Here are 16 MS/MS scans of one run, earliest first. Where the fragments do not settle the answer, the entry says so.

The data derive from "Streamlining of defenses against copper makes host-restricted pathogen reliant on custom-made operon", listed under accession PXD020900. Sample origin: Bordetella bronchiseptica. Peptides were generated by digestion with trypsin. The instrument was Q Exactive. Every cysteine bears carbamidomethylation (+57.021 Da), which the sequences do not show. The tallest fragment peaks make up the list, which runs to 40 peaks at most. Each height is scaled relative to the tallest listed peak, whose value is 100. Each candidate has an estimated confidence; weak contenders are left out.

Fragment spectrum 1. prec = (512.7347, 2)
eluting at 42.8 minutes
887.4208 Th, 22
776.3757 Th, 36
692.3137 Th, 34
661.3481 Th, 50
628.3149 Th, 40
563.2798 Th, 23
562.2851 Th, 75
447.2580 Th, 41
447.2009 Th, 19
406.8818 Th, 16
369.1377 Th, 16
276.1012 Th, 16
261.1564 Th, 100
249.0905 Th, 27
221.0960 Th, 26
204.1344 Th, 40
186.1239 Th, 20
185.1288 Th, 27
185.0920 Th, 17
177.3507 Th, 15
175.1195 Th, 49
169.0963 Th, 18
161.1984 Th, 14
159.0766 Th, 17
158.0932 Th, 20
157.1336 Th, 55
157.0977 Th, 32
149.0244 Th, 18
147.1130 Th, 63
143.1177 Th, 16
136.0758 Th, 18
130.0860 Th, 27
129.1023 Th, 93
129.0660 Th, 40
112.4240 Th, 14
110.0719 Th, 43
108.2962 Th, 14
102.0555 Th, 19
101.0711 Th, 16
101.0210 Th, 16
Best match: M(ox)TDVDSVGGK
Confidence: confident, 99%
Annotation: 147.1130 (y1) | 204.1344 (y2) | 261.1564 (y3) | 447.2580 (y5) | 562.2851 (y6) | 661.3481 (y7) | 776.3757 (y8) | 249.0905 (b2) | 129.1023 (y1-H2O) | 130.0860 (y1-NH3) | 186.1239 (y2-H2O) | 185.0920 (b2-CH4SO) | 221.0960 (a2)

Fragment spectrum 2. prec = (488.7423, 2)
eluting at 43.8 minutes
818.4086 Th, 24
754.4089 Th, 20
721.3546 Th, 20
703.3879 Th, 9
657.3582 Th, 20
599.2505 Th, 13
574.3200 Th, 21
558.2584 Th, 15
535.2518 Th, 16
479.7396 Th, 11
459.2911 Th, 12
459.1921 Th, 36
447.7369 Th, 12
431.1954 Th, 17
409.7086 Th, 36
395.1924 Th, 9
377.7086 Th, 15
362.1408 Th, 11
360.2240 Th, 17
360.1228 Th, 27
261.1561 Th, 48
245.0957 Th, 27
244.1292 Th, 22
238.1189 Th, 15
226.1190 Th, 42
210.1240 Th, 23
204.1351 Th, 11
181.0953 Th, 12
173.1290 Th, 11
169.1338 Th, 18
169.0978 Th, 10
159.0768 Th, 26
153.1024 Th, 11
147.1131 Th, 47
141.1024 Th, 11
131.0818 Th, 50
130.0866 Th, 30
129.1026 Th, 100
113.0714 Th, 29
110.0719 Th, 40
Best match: GTPM(ox)DVVNK
Confidence: confident, 99%
Annotation: 147.1131 (y1) | 261.1561 (y2) | 360.2240 (y3) | 459.2911 (y4) | 574.3200 (y5) | 721.3546 (y6) | 818.4086 (y7) | 409.7086 (y7²⁺) | 159.0768 (b2) | 129.1026 (y1-H2O) | 130.0866 (y1-NH3) | 244.1292 (y2-NH3) | 657.3582 (y6-CH4SO) | 754.4089 (y7-CH4SO) | 377.7086 (y7-CH4SO²⁺) | 238.1189 (b3-H2O) | 599.2505 (b6-H2O) | 131.0818 (a2) | 479.7396 (p-H2O²⁺) | 245.0957 (int PM(ox)) | 360.1228 (int PM(ox)D) | 362.1408 (int M(ox)DV) | 459.1921 (int PM(ox)DV) | 558.2584 (int PM(ox)DVV)

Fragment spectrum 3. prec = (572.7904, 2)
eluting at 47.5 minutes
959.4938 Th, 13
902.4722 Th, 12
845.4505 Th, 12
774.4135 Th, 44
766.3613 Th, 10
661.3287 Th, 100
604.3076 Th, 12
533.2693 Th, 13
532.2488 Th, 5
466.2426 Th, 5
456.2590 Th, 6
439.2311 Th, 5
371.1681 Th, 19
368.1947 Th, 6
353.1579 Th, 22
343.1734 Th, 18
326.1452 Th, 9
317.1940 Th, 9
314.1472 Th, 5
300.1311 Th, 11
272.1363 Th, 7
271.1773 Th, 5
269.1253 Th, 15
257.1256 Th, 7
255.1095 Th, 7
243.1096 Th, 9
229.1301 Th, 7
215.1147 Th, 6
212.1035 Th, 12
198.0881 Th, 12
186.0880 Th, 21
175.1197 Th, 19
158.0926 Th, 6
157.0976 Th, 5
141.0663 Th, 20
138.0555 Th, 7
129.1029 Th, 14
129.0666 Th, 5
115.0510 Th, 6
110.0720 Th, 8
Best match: GGAGGAIGASEAAR
Confidence: confident, 99%
Annotation: 175.1197 (y1) | 317.1940 (y3) | 533.2693 (y5) | 604.3076 (y6) | 661.3287 (y7) | 774.4135 (y8) | 845.4505 (y9) | 902.4722 (y10) | 959.4938 (y11) | 115.0510 (b2) | 186.0880 (b3) | 243.1096 (b4) | 300.1311 (b5) | 371.1681 (b6) | 229.1301 (y2-NH3) | 353.1579 (b6-H2O) | 466.2426 (b7-H2O) | 158.0926 (a3) | 215.1147 (a4) | 272.1363 (a5) | 343.1734 (a6) | 129.0666 (int GA) | 257.1256 (int AGGA)

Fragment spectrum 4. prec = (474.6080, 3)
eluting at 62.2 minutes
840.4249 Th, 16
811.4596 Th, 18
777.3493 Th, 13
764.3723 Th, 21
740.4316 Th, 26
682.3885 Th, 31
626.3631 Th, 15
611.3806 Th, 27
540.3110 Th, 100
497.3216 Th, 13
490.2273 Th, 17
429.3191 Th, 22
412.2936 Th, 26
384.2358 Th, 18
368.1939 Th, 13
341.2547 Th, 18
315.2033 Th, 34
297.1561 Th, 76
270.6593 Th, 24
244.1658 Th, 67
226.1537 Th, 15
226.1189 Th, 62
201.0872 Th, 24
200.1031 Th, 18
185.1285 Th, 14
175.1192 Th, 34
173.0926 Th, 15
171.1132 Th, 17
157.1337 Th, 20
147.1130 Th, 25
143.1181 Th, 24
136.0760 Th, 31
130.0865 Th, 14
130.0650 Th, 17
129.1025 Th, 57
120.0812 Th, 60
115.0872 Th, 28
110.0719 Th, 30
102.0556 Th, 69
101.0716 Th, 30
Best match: KLVAQAEAAPQAPK
Confidence: confident, 99%
Annotation: 147.1130 (y1) | 244.1658 (y2) | 315.2033 (y3) | 540.3110 (y5) | 270.6593 (y5²⁺) | 682.3885 (y7) | 341.2547 (b3) | 412.2936 (b4) | 740.4316 (b7) | 811.4596 (b8) | 129.1025 (y1-H2O) | 130.0865 (y1-NH3) | 226.1537 (y2-H2O) | 297.1561 (int APQ) | 368.1939 (int AAPQ) | 101.0716 (imm Q) | 102.0556 (imm E)

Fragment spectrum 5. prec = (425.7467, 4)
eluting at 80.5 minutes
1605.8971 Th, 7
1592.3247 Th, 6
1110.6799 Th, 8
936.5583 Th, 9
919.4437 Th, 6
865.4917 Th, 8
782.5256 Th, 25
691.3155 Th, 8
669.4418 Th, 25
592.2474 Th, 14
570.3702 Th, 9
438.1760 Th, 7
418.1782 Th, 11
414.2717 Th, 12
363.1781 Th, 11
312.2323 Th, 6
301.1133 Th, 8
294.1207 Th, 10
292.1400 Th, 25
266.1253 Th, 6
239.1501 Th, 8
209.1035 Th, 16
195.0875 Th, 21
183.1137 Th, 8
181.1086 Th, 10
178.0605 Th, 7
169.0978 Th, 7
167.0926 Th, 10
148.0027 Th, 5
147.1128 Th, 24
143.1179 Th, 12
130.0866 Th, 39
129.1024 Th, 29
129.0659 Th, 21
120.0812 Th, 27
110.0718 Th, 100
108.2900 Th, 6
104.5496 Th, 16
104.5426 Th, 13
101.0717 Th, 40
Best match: GAVPGHAGGDVIVRPAVK
Confidence: probable, 90%
Annotation: 147.1128 (y1) | 414.2717 (y4) | 570.3702 (y5) | 669.4418 (y6) | 782.5256 (y7) | 129.0659 (b2) | 129.1024 (y1-H2O) | 130.0866 (y1-NH3) | 101.0717 (a2) | 167.0926 (int GH-CO) | 169.0978 (int PA) | 181.1086 (int HA-CO) | 195.0875 (int GH) | 209.1035 (int HA) | 266.1253 (int GHA) | 292.1400 (int PGH) | 301.1133 (int AGGD) | 363.1781 (int PGHA) | 110.0718 (imm H)

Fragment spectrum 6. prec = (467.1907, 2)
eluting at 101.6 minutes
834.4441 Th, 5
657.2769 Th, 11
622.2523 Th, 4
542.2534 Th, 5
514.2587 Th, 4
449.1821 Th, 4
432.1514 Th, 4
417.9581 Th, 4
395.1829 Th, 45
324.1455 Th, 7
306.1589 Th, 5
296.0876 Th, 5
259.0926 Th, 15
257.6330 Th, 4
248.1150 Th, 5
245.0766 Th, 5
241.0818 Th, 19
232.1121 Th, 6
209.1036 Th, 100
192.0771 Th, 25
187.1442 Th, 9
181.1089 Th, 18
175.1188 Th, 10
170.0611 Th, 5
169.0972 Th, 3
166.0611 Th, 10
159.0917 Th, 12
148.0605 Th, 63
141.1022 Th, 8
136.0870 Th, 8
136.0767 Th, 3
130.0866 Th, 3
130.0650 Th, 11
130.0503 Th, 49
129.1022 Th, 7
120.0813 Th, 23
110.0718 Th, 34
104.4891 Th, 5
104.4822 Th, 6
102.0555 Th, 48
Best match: AHWFDEE
Confidence: confident, 98%
Annotation: 148.0605 (y1) | 209.1036 (b2) | 395.1829 (b3) | 542.2534 (b4) | 657.2769 (b5) | 130.0503 (y1-H2O) | 259.0926 (y2-H2O) | 181.1089 (a2) | 514.2587 (a4) | 245.0766 (int DE) | 324.1455 (int HW) | 449.1821 (int WFD) | 102.0555 (imm E) | 110.0718 (imm H) | 120.0813 (imm F) | 159.0917 (imm W)

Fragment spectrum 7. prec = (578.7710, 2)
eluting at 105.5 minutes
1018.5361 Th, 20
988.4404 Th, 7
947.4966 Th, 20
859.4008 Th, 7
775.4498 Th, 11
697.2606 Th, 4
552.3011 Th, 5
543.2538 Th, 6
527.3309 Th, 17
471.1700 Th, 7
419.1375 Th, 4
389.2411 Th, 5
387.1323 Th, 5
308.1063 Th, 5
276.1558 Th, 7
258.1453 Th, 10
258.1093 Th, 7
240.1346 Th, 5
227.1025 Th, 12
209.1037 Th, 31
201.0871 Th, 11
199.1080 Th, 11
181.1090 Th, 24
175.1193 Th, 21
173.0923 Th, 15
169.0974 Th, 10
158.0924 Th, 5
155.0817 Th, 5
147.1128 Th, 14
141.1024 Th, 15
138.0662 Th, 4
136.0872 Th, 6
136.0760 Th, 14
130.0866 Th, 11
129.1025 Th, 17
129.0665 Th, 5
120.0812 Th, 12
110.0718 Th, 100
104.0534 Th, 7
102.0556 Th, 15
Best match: APECFYIEK
Confidence: confident, 99%
Annotation: 147.1128 (y1) | 276.1558 (y2) | 389.2411 (y3) | 552.3011 (y4) | 859.4008 (y6) | 988.4404 (y7) | 543.2538 (y8²⁺) | 169.0974 (b2) | 129.1025 (y1-H2O) | 130.0866 (y1-NH3) | 258.1453 (y2-H2O) | 141.1024 (a2) | 387.1323 (int PEC) | 471.1700 (int CFY) | 697.2606 (int PECFY) | 102.0556 (imm E) | 120.0812 (imm F) | 136.0760 (imm Y)

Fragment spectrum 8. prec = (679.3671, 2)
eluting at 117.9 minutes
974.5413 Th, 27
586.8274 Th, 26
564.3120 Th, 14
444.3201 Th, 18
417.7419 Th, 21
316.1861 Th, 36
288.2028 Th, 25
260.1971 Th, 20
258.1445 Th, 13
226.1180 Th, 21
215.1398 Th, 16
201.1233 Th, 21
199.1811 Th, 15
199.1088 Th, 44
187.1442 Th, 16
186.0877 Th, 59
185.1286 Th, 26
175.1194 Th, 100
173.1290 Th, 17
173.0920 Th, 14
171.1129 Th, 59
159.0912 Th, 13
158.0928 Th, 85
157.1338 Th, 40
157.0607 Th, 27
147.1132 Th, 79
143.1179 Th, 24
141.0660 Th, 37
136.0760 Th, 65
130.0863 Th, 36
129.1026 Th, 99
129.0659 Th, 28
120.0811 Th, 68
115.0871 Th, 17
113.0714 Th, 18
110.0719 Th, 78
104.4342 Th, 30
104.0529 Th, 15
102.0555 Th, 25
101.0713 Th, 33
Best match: NAPTGSESAVALIK
Confidence: probable, 90%
Annotation: 147.1132 (y1) | 260.1971 (y2) | 444.3201 (y4) | 974.5413 (y10) | 586.8274 (y12²⁺) | 186.0877 (b2) | 129.1026 (y1-H2O) | 130.0863 (y1-NH3) | 158.0928 (a2) | 258.1445 (int SAV) | 102.0555 (imm E)

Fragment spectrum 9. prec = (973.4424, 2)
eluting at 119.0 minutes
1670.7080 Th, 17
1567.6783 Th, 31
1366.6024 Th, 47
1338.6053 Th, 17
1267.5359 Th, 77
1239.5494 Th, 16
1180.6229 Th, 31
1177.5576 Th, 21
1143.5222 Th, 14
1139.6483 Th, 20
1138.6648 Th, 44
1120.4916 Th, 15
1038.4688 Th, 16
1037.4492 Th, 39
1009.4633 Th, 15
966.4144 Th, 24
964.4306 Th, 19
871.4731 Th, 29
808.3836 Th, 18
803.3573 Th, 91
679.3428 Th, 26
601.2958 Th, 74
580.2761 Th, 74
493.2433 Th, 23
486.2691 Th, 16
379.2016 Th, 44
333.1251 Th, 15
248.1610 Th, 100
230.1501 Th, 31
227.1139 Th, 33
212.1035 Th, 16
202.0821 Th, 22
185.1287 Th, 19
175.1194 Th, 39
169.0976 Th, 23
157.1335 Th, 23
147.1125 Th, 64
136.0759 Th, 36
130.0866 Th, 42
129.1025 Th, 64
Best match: SRIEDSDYATEVSNMTK
Confidence: confident, 99%
Annotation: 147.1125 (y1) | 248.1610 (y2) | 379.2016 (y3) | 493.2433 (y4) | 580.2761 (y5) | 679.3428 (y6) | 808.3836 (y7) | 1143.5222 (y10) | 486.2691 (b4) | 601.2958 (b5) | 803.3573 (b7) | 966.4144 (b8) | 1037.4492 (b9) | 1267.5359 (b11) | 1366.6024 (b12) | 1567.6783 (b14) | 129.1025 (y1-H2O) | 130.0866 (y1-NH3) | 230.1501 (y2-H2O) | 227.1139 (b2-NH3) | 1120.4916 (b10-H2O) | 1009.4633 (a9) | 1239.5494 (a11) | 964.4306 (p-H2O²⁺) | 202.0821 (int SN) | 333.1251 (int SNM) | 136.0759 (imm Y)

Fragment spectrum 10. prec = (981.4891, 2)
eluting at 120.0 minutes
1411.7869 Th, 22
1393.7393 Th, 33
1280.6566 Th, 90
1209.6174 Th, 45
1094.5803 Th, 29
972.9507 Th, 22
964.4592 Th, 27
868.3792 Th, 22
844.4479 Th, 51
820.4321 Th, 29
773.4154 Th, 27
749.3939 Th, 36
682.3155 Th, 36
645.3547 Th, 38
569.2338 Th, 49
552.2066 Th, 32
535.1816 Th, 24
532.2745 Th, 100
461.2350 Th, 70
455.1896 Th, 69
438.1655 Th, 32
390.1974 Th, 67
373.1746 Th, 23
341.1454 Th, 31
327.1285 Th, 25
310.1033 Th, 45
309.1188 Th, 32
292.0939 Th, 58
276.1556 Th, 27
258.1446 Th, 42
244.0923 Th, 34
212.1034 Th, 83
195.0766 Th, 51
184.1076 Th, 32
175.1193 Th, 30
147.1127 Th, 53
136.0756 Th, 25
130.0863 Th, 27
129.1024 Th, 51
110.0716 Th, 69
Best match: NPDQNIADLHAQIAANEK
Confidence: confident, 99%
Annotation: 147.1127 (y1) | 276.1556 (y2) | 390.1974 (y3) | 461.2350 (y4) | 532.2745 (y5) | 645.3547 (y6) | 773.4154 (y7) | 844.4479 (y8) | 1094.5803 (y10) | 1209.6174 (y11) | 1280.6566 (y12) | 1393.7393 (y13) | 212.1034 (b2) | 327.1285 (b3) | 455.1896 (b4) | 569.2338 (b5) | 682.3155 (b6) | 868.3792 (b8) | 129.1024 (y1-H2O) | 130.0863 (y1-NH3) | 258.1446 (y2-H2O) | 373.1746 (y3-NH3) | 195.0766 (b2-NH3) | 309.1188 (b3-H2O) | 310.1033 (b3-NH3) | 438.1655 (b4-NH3) | 552.2066 (b5-NH3) | 184.1076 (a2) | 244.0923 (int DQ) | 341.1454 (int PDQ) | 110.0716 (imm H)

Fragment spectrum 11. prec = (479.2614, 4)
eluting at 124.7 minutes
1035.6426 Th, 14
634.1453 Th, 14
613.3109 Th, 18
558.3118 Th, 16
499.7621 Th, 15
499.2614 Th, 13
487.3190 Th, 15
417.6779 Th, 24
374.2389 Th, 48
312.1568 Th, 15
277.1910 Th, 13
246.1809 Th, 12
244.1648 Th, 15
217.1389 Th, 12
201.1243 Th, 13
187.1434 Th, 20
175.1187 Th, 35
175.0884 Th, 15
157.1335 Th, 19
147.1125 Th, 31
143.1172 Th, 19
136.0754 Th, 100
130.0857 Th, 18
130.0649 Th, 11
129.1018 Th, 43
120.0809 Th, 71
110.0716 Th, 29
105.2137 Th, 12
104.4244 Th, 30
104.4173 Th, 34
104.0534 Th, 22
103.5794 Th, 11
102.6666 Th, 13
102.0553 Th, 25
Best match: SPKPHHLEAVAEMIGAVK
Confidence: probable, 90%
Annotation: 147.1125 (y1) | 246.1809 (y2) | 374.2389 (y4) | 487.3190 (y5) | 244.1648 (y5²⁺) | 499.2614 (b9²⁺) | 129.1018 (y1-H2O) | 130.0857 (y1-NH3) | 102.0553 (imm E) | 104.0534 (imm M) | 110.0716 (imm H) | 499.7621 (b9²⁺ 13C)

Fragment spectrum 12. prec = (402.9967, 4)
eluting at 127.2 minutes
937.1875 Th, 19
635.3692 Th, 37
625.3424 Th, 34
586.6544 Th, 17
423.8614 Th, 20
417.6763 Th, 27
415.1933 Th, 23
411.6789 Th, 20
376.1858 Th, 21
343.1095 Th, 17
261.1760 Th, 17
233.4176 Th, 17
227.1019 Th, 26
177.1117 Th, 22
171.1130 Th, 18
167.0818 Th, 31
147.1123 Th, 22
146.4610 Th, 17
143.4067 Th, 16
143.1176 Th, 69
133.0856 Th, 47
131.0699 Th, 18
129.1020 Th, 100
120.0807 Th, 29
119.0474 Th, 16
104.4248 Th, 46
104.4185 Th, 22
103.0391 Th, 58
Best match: REELLIKPELLQK
Confidence: possible, 60%
Annotation: 147.1123 (y1) | 415.1933 (b3) | 129.1020 (y1-H2O)

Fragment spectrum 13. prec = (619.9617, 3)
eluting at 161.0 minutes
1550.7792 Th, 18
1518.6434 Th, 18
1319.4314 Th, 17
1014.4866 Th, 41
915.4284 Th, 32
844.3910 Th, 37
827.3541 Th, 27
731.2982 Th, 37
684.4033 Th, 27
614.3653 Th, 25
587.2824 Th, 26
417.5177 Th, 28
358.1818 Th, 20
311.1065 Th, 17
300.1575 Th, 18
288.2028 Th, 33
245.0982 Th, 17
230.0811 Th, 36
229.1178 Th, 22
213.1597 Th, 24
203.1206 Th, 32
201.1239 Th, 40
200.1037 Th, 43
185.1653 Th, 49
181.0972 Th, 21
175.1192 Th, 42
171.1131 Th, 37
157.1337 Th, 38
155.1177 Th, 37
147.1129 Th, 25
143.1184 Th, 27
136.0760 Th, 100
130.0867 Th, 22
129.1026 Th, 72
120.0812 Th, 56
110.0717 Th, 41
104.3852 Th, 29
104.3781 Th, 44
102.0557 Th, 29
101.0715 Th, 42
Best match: VMDDAQAIVAQEGGYYK
Confidence: probable, 90%
Annotation: 147.1129 (y1) | 587.2824 (y5) | 915.4284 (y8) | 731.2982 (b7) | 844.3910 (b8) | 1014.4866 (b10) | 129.1026 (y1-H2O) | 130.0867 (y1-NH3) | 827.3541 (b8-NH3) | 203.1206 (a2) | 101.0715 (imm Q) | 102.0557 (imm E) | 136.0760 (imm Y)

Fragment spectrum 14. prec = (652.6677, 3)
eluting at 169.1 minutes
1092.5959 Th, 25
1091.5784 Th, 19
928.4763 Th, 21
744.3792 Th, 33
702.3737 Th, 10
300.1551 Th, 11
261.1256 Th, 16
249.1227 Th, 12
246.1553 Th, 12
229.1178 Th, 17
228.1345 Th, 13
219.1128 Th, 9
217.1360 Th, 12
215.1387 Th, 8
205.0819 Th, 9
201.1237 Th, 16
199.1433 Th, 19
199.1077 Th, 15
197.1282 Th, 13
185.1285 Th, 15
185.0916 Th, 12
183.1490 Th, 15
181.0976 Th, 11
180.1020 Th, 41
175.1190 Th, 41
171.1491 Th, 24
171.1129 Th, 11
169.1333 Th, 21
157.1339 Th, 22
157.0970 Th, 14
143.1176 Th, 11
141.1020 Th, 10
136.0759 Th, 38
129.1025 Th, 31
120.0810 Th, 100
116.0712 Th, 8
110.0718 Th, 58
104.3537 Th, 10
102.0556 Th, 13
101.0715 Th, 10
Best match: IM(ox)FENLTPLHPNQVMR
Confidence: probable, 90%
Annotation: 175.1190 (y1) | 744.3792 (y6) | 1091.5784 (y9) | 261.1256 (b2) | 197.1282 (b2-CH4SO) | 101.0715 (imm Q) | 102.0556 (imm E) | 110.0718 (imm H) | 120.0810 (imm F)

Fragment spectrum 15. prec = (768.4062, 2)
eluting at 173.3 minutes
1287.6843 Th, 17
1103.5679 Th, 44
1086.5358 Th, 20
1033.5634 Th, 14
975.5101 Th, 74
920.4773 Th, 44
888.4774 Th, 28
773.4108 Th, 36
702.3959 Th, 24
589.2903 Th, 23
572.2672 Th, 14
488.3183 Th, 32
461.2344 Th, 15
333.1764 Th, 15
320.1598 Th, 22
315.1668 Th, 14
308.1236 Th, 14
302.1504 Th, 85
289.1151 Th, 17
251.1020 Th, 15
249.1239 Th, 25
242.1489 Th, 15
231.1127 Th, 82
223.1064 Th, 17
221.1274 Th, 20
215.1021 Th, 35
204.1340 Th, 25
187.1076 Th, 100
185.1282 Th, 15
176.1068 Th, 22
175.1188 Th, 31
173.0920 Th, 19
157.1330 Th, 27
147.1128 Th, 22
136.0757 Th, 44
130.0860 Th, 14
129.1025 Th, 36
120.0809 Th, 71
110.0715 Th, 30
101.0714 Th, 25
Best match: FTALQSGEVDVLTR
Confidence: confident, 99%
Annotation: 175.1188 (y1) | 488.3183 (y4) | 888.4774 (y8) | 975.5101 (y9) | 1103.5679 (y10) | 1287.6843 (y12) | 249.1239 (b2) | 320.1598 (b3) | 1086.5358 (y10-NH3) | 231.1127 (b2-H2O) | 302.1504 (b3-H2O) | 221.1274 (a2) | 157.1330 (int AL-CO) | 173.0920 (int TA) | 185.1282 (int AL) | 242.1489 (int LQ) | 101.0714 (imm Q) | 120.0809 (imm F)
Apparently also in the isolation window: DVSSNLFALQQEGK (2+, m/z 768.39): 147.1128 (y1) | 204.1340 (y2) | 215.1021 (b2) | 333.1764 (y3) | 461.2344 (y4) | 589.2903 (y5) | 773.4108 (y7) | 920.4773 (y8) | 1033.5634 (y9)

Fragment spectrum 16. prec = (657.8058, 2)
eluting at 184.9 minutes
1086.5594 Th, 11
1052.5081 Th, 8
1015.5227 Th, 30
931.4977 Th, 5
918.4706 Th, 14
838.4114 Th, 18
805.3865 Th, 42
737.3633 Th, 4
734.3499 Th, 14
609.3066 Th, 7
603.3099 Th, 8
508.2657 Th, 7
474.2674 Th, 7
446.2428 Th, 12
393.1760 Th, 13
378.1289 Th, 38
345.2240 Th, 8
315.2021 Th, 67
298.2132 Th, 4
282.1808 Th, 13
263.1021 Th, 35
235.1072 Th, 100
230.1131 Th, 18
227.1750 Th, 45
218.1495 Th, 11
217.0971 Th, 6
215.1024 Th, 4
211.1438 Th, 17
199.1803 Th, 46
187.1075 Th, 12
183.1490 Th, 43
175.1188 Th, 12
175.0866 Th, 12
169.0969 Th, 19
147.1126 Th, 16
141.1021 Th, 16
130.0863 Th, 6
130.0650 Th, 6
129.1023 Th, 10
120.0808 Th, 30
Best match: DFDVTQYMPAK
Confidence: confident, 99%
Annotation: 147.1126 (y1) | 218.1495 (y2) | 315.2021 (y3) | 446.2428 (y4) | 609.3066 (y5) | 737.3633 (y6) | 838.4114 (y7) | 1052.5081 (y9) | 263.1021 (b2) | 378.1289 (b3) | 129.1023 (y1-H2O) | 130.0863 (y1-NH3) | 235.1072 (a2) | 141.1021 (int PA-CO) | 169.0969 (int PA) | 187.1075 (int DV-CO) | 215.1024 (int DV) | 230.1131 (int TQ) | 393.1760 (int TQY) | 120.0808 (imm F)
Apparently also in the isolation window: LLAPIAMEEGLR (2+, m/z 656.87): 175.1188 (y1) | 227.1750 (b2) | 298.2132 (b3) | 345.2240 (y3) | 474.2674 (y4) | 603.3099 (y5) | 734.3499 (y6) | 805.3865 (y7) | 918.4706 (y8) | 1015.5227 (y9) | 1086.5594 (y10)